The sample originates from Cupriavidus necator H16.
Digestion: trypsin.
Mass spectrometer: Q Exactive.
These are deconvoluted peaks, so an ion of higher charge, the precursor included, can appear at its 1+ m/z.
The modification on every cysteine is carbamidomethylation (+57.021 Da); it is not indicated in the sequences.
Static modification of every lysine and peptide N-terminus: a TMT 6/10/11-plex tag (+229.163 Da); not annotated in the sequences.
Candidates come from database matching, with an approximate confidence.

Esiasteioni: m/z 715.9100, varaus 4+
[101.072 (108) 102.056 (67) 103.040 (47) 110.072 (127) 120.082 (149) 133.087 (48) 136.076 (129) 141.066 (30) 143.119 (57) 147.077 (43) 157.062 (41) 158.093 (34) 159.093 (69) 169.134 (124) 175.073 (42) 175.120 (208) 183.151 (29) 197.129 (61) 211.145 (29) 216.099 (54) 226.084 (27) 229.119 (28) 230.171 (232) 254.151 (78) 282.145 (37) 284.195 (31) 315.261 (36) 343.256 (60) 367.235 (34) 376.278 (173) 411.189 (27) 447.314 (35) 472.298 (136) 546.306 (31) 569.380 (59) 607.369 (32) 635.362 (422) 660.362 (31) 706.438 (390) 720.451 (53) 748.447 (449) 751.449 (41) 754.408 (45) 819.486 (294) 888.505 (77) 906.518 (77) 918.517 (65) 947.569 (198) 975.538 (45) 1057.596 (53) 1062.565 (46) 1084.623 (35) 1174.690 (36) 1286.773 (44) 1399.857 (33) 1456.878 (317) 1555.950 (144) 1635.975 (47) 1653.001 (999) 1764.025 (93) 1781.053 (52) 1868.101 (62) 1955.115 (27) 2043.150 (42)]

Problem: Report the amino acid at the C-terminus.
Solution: R, arginine.

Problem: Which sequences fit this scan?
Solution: IEYLASSSQPVGLLVRPDHPLALR, probability 99%

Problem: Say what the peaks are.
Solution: y15 at 1653.001, b4 at 748.447, b3 at 635.362, y6 at 706.438, y13 at 1456.878, b5 at 819.486, whole tag at 230.171, y1 at 175.120, y14 at 1555.950, b2 at 472.298, imm Y at 136.076, imm H at 110.072, int(PV-CO) at 169.134, imm Q at 101.072, y16-NH3 at 1764.025, int(PVG) at 254.151, b6-H2O at 888.505, b6 at 906.518, imm E at 102.056, y8 at 918.517, y17 at 1868.101, int(PV) at 197.129, b1 at 343.256, y5 at 569.380, int(SQ) at 216.099, a4 at 720.451, y9-NH3 at 1057.596, y16 at 1781.053, y15-NH3 at 1635.975, b8-H2O at 1062.565, b7-H2O at 975.538, y11 at 1286.773, int(SS-CO) at 147.077, int(SS) at 175.073, int(SS-H2O) at 157.062, a1 at 315.261, y1-NH3 at 158.093, int(PVGL) at 367.235, y12 at 1399.857, a3 at 607.369, int(GLL) at 284.195, int(PL-CO) at 183.151, int(PL) at 211.145, y18 at 1955.115

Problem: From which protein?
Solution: LysR family transcriptional regulator (H16_A1738, Q0KAV9), residues 158 to 181.

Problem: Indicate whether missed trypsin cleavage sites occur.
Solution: It has none.